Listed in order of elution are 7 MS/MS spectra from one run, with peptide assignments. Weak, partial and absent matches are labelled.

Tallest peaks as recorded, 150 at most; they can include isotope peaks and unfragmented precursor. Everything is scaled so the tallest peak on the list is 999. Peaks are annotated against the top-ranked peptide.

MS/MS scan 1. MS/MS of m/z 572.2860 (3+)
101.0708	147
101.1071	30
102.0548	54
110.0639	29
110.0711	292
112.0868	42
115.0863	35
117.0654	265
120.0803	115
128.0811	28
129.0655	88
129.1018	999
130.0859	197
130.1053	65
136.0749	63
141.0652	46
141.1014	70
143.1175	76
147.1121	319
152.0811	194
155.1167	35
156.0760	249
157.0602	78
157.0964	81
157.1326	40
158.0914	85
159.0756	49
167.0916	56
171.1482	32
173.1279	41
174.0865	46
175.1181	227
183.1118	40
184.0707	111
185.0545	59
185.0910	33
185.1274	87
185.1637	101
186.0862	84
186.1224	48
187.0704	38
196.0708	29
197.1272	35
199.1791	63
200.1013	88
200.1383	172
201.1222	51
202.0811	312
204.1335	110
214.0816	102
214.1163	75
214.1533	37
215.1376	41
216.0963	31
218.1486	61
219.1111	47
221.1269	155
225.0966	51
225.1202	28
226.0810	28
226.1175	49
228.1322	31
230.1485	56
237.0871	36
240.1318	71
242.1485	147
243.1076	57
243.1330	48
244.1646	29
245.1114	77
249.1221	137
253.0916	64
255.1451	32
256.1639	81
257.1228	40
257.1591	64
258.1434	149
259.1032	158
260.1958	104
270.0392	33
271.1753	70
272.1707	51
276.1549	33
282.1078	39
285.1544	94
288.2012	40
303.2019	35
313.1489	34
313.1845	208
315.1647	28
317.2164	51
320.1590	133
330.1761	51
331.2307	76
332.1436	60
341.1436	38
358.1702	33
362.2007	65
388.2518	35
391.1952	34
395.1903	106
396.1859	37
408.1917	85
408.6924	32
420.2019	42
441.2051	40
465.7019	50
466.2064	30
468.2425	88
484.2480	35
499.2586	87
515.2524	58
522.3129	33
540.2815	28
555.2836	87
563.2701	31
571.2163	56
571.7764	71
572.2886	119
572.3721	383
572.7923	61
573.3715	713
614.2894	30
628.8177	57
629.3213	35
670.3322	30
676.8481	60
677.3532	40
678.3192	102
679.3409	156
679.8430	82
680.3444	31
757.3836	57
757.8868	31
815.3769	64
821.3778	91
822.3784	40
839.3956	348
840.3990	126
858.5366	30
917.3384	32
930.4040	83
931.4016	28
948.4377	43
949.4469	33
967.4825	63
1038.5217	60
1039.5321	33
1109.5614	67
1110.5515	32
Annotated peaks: 101.0708 immonium Q | 101.1071 immonium K | 110.0711 immonium H | 117.0654 a1 | 120.0803 immonium F | 129.1018 y1-H2O | 130.0859 y1-NH3 | 130.1053 y1-H2O isotope | 147.1121 y1 | 174.0865 a2 | 184.0707 b2-H2O | 202.0811 b2 | 214.1163 GGV internal | 257.1591 y2-H2O | 258.1434 y2-NH3 | 259.1032 b3 | 271.1753 AAK internal | 315.1647 GGVT internal | 320.1590 TFA internal | 330.1761 a4 | 341.1436 PQD internal | 358.1702 b4 | 362.2007 y3 | 391.1952 TFAA internal | 420.2019 y7++ | 441.2051 b5-H2O | 484.2480 y8++ | 499.2586 y4 | 555.2836 y10++ | 614.2894 y5 | 628.8177 y11++ | 629.3213 y11++ isotope | 670.3322 y12-H2O++ | 679.3409 y12++ | 679.8430 y12++ isotope | 680.3444 y12++ 2nd isotope | 757.3836 y14++ | 757.8868 y14++ isotope | 821.3778 y7-H2O | 822.3784 y7-H2O isotope | 839.3956 y7 | 840.3990 y7 isotope | 967.4825 y8 | 1038.5217 y9 | 1039.5321 y9 isotope | 1109.5614 y10
ID: (+57.02)-SGGVTFAAKPQDHSQK
Probability: 70%
Also possible: none

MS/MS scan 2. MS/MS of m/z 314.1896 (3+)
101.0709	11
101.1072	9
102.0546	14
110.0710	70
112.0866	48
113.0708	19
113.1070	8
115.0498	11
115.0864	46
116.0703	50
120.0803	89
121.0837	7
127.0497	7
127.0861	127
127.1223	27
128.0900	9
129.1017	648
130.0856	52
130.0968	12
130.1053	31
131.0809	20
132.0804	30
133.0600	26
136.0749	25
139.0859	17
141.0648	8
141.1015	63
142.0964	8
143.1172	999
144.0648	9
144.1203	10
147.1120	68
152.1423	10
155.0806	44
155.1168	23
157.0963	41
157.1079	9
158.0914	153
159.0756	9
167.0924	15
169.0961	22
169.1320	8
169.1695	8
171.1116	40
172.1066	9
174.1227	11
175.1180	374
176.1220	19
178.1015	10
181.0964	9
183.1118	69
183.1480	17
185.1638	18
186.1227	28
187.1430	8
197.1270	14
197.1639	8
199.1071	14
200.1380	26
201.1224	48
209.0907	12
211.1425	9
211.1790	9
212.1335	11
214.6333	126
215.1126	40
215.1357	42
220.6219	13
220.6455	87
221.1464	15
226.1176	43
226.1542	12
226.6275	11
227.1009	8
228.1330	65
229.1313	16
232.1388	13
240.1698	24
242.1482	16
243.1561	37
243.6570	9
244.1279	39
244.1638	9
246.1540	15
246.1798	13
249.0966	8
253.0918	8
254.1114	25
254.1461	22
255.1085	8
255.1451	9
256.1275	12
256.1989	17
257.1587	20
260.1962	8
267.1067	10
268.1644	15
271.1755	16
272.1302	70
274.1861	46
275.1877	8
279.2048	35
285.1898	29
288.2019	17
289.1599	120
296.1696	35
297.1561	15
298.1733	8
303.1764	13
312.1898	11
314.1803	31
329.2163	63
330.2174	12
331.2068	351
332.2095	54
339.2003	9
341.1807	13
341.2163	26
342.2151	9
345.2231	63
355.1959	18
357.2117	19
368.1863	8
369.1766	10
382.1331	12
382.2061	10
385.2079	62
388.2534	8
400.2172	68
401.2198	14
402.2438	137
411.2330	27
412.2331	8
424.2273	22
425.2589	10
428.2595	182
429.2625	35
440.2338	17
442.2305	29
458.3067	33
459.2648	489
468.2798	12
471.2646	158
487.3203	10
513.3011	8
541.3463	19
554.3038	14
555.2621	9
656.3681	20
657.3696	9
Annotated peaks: 101.1072 immonium K | 112.0866 immonium R-NH3 | 129.1017 a1 | 130.1053 a1 isotope | 157.0963 b1 | 157.1079 y1-H2O | 158.0914 y1-NH3 | 175.1180 y1 | 176.1220 y1 isotope | 214.6333 y4++ | 215.1357 y4++ isotope | 254.1461 PGV internal | 268.1644 b2-NH3 | 271.1755 y5++ | 274.1861 y2 | 275.1877 y2 isotope | 285.1898 b2 | 331.2068 y3 | 332.2095 y3 isotope | 357.2117 KDL internal | 382.2061 b3-H2O | 400.2172 b3 | 401.2198 b3 isotope | 411.2330 y4-NH3 | 412.2331 y4-NH3 isotope | 428.2595 y4 | 429.2625 y4 isotope | 513.3011 b4 | 541.3463 y5 | 656.3681 y6 | 657.3696 y6 isotope
ID: (+57.02)-VKDLPGVR
Probability: 90%
Also possible: none

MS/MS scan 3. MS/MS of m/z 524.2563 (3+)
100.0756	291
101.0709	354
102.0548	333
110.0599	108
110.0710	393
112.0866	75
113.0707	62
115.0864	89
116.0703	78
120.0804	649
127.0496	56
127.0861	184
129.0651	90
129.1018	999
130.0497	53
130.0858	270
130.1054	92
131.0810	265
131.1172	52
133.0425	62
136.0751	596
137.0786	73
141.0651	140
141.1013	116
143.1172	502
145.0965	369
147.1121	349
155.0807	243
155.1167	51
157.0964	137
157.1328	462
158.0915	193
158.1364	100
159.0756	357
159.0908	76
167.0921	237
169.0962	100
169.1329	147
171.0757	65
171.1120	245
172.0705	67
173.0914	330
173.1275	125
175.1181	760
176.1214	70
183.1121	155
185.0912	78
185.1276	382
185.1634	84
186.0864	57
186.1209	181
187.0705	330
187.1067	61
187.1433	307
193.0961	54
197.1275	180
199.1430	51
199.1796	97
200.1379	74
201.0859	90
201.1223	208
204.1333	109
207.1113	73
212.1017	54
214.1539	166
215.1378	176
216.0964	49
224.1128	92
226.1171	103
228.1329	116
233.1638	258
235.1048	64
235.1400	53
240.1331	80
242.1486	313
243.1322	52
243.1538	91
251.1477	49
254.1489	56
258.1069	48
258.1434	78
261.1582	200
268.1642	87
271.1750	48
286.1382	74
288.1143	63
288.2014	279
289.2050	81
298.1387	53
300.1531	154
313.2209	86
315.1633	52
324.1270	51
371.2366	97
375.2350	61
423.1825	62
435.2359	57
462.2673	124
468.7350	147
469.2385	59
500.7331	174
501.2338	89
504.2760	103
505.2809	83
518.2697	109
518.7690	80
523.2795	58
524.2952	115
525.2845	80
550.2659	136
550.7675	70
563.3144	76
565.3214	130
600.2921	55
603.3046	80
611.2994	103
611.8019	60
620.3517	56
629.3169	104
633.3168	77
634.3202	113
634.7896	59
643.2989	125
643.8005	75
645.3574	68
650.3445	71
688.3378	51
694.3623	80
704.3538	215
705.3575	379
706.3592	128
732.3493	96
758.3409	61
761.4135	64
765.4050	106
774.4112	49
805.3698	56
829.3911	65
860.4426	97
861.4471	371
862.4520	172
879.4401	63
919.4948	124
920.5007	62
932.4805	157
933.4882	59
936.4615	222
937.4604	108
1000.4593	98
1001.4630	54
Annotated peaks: 102.0548 immonium E | 110.0710 immonium H | 112.0866 immonium R-NH3 | 145.0965 a2 | 155.0807 b2-H2O | 158.0915 y1-NH3 | 173.0914 b2 | 175.1181 y1 | 176.1214 y1 isotope | 268.1642 b3-H2O | 271.1750 y2-NH3 | 288.2014 y2 | 289.2050 y2 isotope | 315.1633 y4++ | 371.2366 y3-CH4SO | 435.2359 y3 | 468.7350 y8-CH4SO++ | 469.2385 y8-CH4SO++ isotope | 500.7331 y8++ | 501.2338 y8++ isotope | 518.2697 y9-CH4SO++ | 518.7690 y9-CH4SO++ isotope | 550.2659 y9++ | 550.7675 y9++ isotope | 565.3214 y4-CH4SO | 611.2994 y11-CH4SO++ | 611.8019 y11-CH4SO++ isotope | 629.3169 y4 | 634.7896 y11-NH3++ | 643.2989 y11++ | 643.8005 y11++ isotope | 694.3623 y5-CH4SO | 829.3911 y6 | 879.4401 y7-CH4SO | 936.4615 y8-CH4SO | 937.4604 y8-CH4SO isotope | 1000.4593 y8 | 1001.4630 y8 isotope
ID: ATLGEVGNAEH(+57.02)M(+15.99)LR
Probability: 75%
Also possible: none

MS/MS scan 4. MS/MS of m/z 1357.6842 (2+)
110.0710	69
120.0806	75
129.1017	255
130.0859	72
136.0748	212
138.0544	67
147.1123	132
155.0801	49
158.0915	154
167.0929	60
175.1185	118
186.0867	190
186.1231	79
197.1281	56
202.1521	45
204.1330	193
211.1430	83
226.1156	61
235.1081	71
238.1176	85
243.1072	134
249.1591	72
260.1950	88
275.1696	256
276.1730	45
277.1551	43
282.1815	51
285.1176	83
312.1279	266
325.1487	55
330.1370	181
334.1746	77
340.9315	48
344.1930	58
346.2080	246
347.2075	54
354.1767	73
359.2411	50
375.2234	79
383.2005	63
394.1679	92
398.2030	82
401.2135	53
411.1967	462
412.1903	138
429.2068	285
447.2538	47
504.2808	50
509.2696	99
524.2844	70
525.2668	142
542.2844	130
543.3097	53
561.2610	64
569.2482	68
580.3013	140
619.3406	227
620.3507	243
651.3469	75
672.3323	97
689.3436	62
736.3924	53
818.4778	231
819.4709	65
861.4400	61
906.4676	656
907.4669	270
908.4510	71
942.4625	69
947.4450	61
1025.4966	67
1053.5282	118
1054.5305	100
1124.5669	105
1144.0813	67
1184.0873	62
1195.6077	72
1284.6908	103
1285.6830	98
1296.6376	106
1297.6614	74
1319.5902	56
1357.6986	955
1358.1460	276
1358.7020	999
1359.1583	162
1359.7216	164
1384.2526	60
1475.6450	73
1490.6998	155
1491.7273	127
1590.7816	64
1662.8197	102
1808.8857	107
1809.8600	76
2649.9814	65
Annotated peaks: 110.0710 immonium H | 120.0806 immonium F | 129.1017 y1-H2O | 130.0859 y1-NH3 | 136.0748 immonium Y | 147.1123 y1 | 155.0801 PG internal | 158.0915 a2 | 186.0867 b2 | 186.1231 y2-H2O | 204.1330 y2 | 235.1081 AY internal | 243.1072 b3 | 275.1696 y3 | 276.1730 y3 isotope | 312.1279 b4-H2O | 330.1370 b4 | 346.2080 y4 | 398.2030 PGTAA internal | 401.2135 a5 | 411.1967 b5-H2O | 429.2068 b5 | 509.2696 y5 | 524.2844 b6-H2O | 542.2844 b6 | 561.2610 PGTAAY internal | 580.3013 y6 | 651.3469 y7 | 906.4676 y10 | 907.4669 y10 isotope | 1053.5282 y11 | 1054.5305 y11 isotope | 1124.5669 y12 | 1184.0873 y24-H2O++ | 1195.6077 y13 | 1296.6376 y14 | 1590.7816 b16 | 1808.8857 b18
ID: (+57.02)-GAGSVIFTSTFVGHTAAFPGTAAYAAGK
Probability: 75%
Also possible: none

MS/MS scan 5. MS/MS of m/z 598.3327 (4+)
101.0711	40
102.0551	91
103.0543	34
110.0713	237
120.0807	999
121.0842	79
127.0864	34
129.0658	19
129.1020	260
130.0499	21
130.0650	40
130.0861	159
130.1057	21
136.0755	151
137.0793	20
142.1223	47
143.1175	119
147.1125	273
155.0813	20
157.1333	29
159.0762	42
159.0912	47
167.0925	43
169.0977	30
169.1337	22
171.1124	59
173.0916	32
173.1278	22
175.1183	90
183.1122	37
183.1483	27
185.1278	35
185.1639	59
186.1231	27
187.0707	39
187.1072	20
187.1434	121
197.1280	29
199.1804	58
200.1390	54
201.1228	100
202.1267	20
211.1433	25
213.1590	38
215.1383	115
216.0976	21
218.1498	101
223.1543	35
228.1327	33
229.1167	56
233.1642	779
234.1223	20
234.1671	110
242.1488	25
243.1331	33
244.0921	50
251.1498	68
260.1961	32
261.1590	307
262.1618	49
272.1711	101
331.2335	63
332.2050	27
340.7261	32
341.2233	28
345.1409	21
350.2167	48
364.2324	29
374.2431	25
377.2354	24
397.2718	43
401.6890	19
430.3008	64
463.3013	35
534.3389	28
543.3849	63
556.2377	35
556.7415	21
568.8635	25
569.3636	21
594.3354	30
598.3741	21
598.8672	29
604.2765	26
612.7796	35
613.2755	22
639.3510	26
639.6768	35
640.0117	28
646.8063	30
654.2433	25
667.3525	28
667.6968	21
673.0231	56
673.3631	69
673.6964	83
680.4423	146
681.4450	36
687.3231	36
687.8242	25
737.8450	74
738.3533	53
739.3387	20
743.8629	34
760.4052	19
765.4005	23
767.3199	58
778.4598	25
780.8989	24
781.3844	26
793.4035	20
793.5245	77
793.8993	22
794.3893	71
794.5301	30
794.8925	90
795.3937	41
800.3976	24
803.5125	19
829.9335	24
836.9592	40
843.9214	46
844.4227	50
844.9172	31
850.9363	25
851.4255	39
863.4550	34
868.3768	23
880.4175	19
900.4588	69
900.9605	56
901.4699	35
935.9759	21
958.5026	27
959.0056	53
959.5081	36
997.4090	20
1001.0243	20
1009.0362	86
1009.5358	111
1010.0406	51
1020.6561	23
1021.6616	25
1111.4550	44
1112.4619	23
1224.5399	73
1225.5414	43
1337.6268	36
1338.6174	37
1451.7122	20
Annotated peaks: 102.0551 immonium E | 110.0713 immonium H | 120.0807 immonium F | 121.0842 immonium F isotope | 129.1020 y1-H2O | 130.0861 y1-NH3 | 147.1125 y1 | 157.1333 LA-CO internal | 159.0762 TG internal | 185.1278 LA internal | 185.1639 LV-CO internal | 187.0707 GE internal | 187.1434 IT-CO internal | 197.1280 IT-H2O internal | 200.1390 y2-H2O | 201.1228 y2-NH3 | 202.1267 y2-NH3 isotope | 213.1590 LV internal | 215.1383 IT internal | 216.0976 TGG internal | 218.1498 y2 | 223.1543 IH-CO internal | 228.1327 NI internal | 229.1167 DL internal | 233.1642 a2 | 234.1671 a2 isotope | 244.0921 EN internal | 251.1498 IH internal | 261.1590 b2 | 262.1618 b2 isotope | 331.2335 y3 | 340.7261 y6++ | 345.1409 TEN internal | 350.2167 HLV internal | 364.2324 IIH internal | 374.2431 b3 | 397.2718 y7++ | 430.3008 y4 | 463.3013 IHLV internal | 543.3849 y5 | 639.3510 y17+++ | 673.0231 y18+++ | 673.3631 y18+++ isotope | 673.6964 y18+++ 2nd isotope | 680.4423 y6 | 681.4450 y6 isotope | 793.5245 y7 | 794.5301 y7 isotope | 958.5026 y17++ | 959.0056 y17++ isotope | 959.5081 y17++ 2nd isotope | 1009.0362 y18++ | 1009.5358 y18++ isotope | 1010.0406 y18++ 2nd isotope | 1020.6561 y9 | 1021.6616 y9 isotope
ID: IFITGGEH(+57.02)DLTENIIHLVLAK
Probability: 55%
Also possible: IFITGGEHDLTE(+57.02)NIIHLVLAK (5%)
Positional isomers that this scan does not fully resolve.

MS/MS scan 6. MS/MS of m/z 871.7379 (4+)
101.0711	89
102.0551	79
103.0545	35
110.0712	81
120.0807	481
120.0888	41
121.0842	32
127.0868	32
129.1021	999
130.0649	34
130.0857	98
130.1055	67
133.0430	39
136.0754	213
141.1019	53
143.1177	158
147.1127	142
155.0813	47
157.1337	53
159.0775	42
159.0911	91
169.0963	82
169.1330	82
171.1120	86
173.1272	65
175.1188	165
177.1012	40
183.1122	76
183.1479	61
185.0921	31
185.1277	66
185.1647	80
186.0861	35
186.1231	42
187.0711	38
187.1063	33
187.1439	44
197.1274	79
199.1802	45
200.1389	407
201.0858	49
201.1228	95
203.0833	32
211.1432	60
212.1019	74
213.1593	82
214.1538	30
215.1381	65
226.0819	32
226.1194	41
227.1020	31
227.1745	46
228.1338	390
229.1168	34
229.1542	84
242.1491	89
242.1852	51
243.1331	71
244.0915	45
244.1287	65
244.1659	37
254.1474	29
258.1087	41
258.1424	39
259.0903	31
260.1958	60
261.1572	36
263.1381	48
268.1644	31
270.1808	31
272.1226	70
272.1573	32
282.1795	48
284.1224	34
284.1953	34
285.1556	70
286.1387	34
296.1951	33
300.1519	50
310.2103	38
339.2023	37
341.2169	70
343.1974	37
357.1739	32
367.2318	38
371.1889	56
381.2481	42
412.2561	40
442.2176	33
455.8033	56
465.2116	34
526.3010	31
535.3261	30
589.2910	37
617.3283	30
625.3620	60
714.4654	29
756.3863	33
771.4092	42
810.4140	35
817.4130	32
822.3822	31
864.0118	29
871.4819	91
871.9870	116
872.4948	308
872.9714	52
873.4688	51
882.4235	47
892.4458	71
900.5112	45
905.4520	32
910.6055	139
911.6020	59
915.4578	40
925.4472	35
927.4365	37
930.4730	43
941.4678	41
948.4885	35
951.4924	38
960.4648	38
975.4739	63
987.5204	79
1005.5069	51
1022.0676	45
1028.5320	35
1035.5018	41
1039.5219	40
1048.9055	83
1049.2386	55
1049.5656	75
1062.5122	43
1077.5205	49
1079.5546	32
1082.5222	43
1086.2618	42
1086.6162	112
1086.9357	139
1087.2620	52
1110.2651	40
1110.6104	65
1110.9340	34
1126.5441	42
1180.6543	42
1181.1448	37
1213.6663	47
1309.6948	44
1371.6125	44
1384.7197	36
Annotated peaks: 102.0551 immonium E | 120.0807 immonium F | 121.0842 immonium F isotope | 129.1021 a1 | 130.0857 y1-NH3 | 130.1055 a1 isotope | 147.1127 y1 | 200.1389 a2 | 228.1338 b2 | 242.1852 y2-H2O | 244.0915 GDA internal | 260.1958 y2 | 285.1556 ANV internal | 300.1519 IEG internal | 310.2103 PVL internal | 341.2169 b3 | 412.2561 b4 | 455.8033 y8++ | 526.3010 b5 | 625.3620 b6 | 714.4654 y6 | 910.6055 y8 | 911.6020 y8 isotope | 1022.0676 y18++ | 1086.2618 y29+++ | 1180.6543 y21++ | 1309.6948 y23++
ID: (+57.02)-VAIANVLKEEGFIEDFKIEGDAKPVLELVLK
Probability: 30%
Also possible: none

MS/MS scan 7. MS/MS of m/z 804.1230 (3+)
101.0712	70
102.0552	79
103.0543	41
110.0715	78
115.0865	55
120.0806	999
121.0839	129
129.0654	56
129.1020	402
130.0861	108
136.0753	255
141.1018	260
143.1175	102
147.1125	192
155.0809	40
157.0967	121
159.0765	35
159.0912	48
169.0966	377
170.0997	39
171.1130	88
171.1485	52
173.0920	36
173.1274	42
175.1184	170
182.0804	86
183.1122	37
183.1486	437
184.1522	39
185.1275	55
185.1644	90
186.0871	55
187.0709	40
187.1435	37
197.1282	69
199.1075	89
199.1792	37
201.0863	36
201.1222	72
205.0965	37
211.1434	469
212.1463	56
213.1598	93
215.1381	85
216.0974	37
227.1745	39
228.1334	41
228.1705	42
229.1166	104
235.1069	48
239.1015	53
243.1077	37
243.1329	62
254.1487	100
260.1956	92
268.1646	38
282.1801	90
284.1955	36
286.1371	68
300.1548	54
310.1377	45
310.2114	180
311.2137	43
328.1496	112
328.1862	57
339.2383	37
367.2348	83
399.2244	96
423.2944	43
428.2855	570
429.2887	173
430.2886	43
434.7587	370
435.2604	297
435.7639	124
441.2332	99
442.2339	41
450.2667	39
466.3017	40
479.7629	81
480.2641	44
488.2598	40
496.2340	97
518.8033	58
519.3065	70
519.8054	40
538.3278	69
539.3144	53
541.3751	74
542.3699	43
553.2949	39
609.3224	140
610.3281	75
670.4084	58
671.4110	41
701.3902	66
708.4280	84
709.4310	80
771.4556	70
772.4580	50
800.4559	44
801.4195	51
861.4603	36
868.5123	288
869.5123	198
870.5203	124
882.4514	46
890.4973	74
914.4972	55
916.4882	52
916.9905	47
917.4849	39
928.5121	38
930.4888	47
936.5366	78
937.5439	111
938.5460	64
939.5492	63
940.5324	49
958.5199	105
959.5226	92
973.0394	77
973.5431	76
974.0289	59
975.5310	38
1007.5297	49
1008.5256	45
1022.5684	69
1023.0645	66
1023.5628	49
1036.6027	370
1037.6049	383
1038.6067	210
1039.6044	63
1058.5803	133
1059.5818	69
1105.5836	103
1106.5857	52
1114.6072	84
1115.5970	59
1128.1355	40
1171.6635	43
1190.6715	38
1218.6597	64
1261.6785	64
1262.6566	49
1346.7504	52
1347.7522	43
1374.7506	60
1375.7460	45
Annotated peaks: 102.0552 immonium E | 120.0806 immonium F | 121.0839 immonium F isotope | 129.1020 a2 | 130.0861 y1-NH3 | 147.1125 y1 | 157.0967 b2 | 254.1487 b3 | 260.1956 y2 | 282.1801 LPA internal | 284.1955 AVI internal | 286.1371 DAV internal | 300.1548 LDA internal | 310.1377 PTE-H2O internal | 310.2114 VPL internal | 311.2137 VPL internal isotope | 328.1496 PTE internal | 328.1862 VLD internal | 339.2383 a4 | 367.2348 b4 | 399.2244 VLDA internal | 423.2944 PLVL internal | 428.2855 y4 | 429.2887 y4 isotope | 430.2886 y4 2nd isotope | 434.7587 y8++ | 435.2604 y8++ isotope | 435.7639 y8++ 2nd isotope | 441.2332 PTEI internal | 442.2339 PTEI internal isotope | 466.3017 b5 | 518.8033 y10++ | 519.3065 y10++ isotope | 519.8054 y10++ 2nd isotope | 541.3751 y5 | 609.3224 PAPTEI internal | 610.3281 PAPTEI internal isotope | 670.4084 y6 | 671.4110 y6 isotope | 771.4556 y7 | 772.4580 y7 isotope | 868.5123 y8 | 869.5123 y8 isotope | 870.5203 y8 2nd isotope | 916.4882 y17++ | 916.9905 y17++ isotope | 917.4849 y17++ 2nd isotope | 973.0394 y18++ | 973.5431 y18++ isotope | 1022.5684 y19++ | 1023.0645 y19++ isotope | 1023.5628 y19++ 2nd isotope | 1036.6027 y10 | 1037.6049 y10 isotope | 1038.6067 y10 2nd isotope | 1039.6044 y10 3rd isotope | 1114.6072 b11 | 1261.6785 b12 | 1374.7506 b13 | 1375.7460 b13 isotope
ID: GVPLVLDAVIDFLPAPTEIPAIK plus a sodium ion in place of a proton (+21.982 Da), site not determined
Probability: 90%
Also possible: none

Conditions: The peptides come from proteins digested with trypsin. These are HCD spectra acquired on Q Exactive HF.